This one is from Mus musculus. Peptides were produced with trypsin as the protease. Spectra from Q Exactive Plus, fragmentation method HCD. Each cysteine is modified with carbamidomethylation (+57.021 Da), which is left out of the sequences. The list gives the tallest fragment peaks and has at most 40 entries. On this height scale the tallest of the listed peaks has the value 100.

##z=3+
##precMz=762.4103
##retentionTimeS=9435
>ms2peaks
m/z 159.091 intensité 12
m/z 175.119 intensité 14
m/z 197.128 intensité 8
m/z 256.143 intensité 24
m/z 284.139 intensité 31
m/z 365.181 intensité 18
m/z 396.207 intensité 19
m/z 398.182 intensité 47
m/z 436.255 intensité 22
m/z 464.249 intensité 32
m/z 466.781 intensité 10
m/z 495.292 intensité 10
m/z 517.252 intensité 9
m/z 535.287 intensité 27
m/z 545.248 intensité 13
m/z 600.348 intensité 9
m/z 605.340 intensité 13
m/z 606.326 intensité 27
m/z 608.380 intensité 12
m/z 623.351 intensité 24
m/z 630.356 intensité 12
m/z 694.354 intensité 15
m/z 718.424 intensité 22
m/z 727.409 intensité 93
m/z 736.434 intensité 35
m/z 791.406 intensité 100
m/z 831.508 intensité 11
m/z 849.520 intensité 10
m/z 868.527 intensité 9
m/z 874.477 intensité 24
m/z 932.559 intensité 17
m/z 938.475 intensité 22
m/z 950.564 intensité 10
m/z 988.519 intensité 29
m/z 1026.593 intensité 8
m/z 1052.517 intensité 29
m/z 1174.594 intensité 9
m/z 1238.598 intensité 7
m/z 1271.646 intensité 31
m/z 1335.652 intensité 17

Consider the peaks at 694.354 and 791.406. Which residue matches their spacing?
Observed difference: 97.052. Matching residue: proline (P). Residue mass: 97.053.

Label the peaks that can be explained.
159.091 [W immonium] | 175.119 [y(1)] | 197.128 [int PV] | 256.143 [int PW-CO] | 284.139 [int PW] | 365.181 [b(4)-NH3] | 396.207 [y(7)++] | 398.182 [int PWN] | 464.249 [b(5)-NH3] | 495.292 [int PVGVAA] | 535.287 [b(6)-NH3] | 545.248 [int PWNF] | 605.340 [b(7)-H2O] | 606.326 [b(7)-NH3] | 623.351 [b(7)] | 630.356 [y(6)-CH4SO] | 694.354 [y(6)] | 718.424 [b(8)-H2O] | 727.409 [y(7)-CH4SO] | 736.434 [b(8)] | 791.406 [y(7)] | 831.508 [b(9)-H2O] | 849.520 [b(9)] | 874.477 [y(8)-CH4SO] | 932.559 [b(10)-H2O] | 938.475 [y(8)] | 950.564 [b(10)] | 988.519 [y(9)-CH4SO] | 1052.517 [y(9)] | 1174.594 [y(10)-CH4SO] | 1238.598 [y(10)] | 1271.646 [y(11)-CH4SO] | 1335.652 [y(11)]

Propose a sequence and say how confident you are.
QPVGVAAIITPWNFPSAM[+15.9949]ITR, near certain

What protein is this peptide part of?
Succinate-semialdehyde dehydrogenase, mitochondrial (Aldh5a1, Q8BWF0), residues 181 to 201.

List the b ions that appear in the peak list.
b7, b8, b9 and b10.